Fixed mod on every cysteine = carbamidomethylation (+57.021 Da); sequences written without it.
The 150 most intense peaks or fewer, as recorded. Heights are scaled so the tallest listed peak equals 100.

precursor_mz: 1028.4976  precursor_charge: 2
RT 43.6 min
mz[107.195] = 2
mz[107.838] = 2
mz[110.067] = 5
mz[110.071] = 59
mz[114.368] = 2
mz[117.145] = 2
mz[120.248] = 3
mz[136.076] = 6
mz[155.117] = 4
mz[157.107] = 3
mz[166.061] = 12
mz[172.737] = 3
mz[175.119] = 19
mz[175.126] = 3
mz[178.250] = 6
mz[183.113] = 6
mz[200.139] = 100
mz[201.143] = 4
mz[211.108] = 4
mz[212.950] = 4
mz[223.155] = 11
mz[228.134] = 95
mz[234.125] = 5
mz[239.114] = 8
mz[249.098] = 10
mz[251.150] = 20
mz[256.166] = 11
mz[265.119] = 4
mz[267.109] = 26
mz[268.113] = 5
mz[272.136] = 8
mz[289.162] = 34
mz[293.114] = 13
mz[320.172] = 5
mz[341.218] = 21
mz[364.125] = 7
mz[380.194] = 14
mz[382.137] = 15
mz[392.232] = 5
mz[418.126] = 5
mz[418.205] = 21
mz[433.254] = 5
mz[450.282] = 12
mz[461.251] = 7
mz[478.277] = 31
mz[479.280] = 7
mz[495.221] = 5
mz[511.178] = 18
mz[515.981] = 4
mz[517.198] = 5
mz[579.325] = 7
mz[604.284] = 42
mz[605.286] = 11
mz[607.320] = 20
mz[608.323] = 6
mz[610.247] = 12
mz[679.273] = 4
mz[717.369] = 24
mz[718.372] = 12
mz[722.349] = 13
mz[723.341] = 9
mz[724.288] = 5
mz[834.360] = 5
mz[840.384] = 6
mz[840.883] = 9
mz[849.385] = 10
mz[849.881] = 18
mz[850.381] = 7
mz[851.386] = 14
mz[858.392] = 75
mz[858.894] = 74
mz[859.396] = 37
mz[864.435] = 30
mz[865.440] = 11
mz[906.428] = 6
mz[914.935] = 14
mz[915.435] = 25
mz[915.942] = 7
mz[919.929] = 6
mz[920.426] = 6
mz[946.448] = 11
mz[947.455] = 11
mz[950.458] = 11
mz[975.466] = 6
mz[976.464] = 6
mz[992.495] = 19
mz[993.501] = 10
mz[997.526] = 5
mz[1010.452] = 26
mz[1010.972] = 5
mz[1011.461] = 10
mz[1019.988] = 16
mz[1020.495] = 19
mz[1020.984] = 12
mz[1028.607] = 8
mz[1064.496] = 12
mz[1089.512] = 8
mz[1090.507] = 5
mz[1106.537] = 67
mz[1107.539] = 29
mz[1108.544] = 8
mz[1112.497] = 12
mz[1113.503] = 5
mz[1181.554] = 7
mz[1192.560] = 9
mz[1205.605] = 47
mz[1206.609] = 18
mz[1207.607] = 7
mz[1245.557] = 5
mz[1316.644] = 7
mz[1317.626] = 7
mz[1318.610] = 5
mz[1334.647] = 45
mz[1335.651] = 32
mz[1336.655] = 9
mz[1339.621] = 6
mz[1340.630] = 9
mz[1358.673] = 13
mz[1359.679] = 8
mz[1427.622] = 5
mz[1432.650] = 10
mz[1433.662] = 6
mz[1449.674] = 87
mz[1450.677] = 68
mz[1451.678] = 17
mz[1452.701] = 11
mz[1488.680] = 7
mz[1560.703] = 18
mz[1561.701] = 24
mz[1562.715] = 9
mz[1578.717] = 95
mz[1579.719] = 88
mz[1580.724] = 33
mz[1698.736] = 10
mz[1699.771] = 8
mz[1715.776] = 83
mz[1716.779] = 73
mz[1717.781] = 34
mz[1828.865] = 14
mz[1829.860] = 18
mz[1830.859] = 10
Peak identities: 175.119 y1 +R, 289.162 y2 +N, 418.205 y3 +E, 604.284 y4 +W, 717.369 y5 +L, 864.435 y6 +F, 992.495 y7 +Q, 1106.537 y8 +N, 1205.605 y9 +V, 1334.647 y10 +E, 1449.674 y11 +D, 1578.717 y12 +E, 1715.776 y13 +H, 858.392 y13^2+, 1828.865 y14 +I, 914.935 y14^2+, 228.134 b2 +NI, 341.218 b3 +I, 478.277 b4 +H, 607.320 b5 +E, 722.349 b6 +D, 851.386 b7 +E, 950.458 b8 +V, 1064.496 b9 +N, 1192.560 b10 +Q, 1339.621 b11 +F, 1452.701 b12 +L, 157.107 y1-H2O, 272.136 y2-NH3, 975.466 y7-NH3, 1089.512 y8-NH3, 1316.644 y10-H2O, 1317.626 y10-NH3, 1432.650 y11-NH3, 1560.703 y12-H2O, 1561.701 y12-NH3, 1698.736 y13-NH3, 849.385 y13-H2O^2+, 849.881 y13-NH3^2+, 906.428 y14-NH3^2+, 211.108 b2-NH3, 461.251 b4-NH3, 834.360 b7-NH3, 200.139 a2, 450.282 a4, 579.325 a5, 1019.988 parent-NH3^2+, 223.155 int. IH-CO, 239.114 int. HE-CO, 249.098 int. HE-H2O, 251.150 int. IH, 267.109 int. HE, 364.125 int. HED-H2O, 380.194 int. IHE, 382.137 int. HED, 495.221 int. IHED, 511.178 int. HEDE, 110.071 imm. H, 201.143 a2 iso1, 268.113 int. HE iso1, 479.280 b4 iso1, 605.286 y4 iso1, 608.323 b5 iso1, 718.372 y5 iso1, 850.381 y13-NH3^2+ iso1, 858.894 y13^2+ iso1, 859.396 y13^2+ iso2, 865.440 y6 iso1, 915.435 y14^2+ iso1, 915.942 y14^2+ iso2, 976.464 y7-NH3 iso1, 993.501 y7 iso1, 1020.495 parent-NH3^2+ iso1, 1090.507 y8-NH3 iso1, 1107.539 y8 iso1, 1108.544 y8 iso2, 1206.609 y9 iso1, 1207.607 y9 iso2, 1335.651 y10 iso1, 1336.655 y10 iso2, 1340.630 b11 iso1, 1433.662 y11-NH3 iso1, 1450.677 y11 iso1, 1451.678 y11 iso2, 1562.715 y12-NH3 iso1, 1579.719 y12 iso1, 1580.724 y12 iso2, 1716.779 y13 iso1, 1717.781 y13 iso2, 1829.860 y14 iso1, 1830.859 y14 iso2
Putative peptide: NIIHEDEVNQFLWENR - firm
Elemental formula: C91H134N26O29 | Calculated mass: 2054.9810 Da | Error: -0.2 ppm | Intensity explained: 86% | Backbone bonds with an ion: 14 of 15 | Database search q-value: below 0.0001

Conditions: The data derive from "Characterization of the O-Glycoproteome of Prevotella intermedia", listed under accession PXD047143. This sample is of Prevotella intermedia ATCC 25611 = DSM 20706 origin. Experimental condition: strain: ATCC 25611. Digestion of the proteins employed trypsin. Spectra from Orbitrap Fusion Lumos.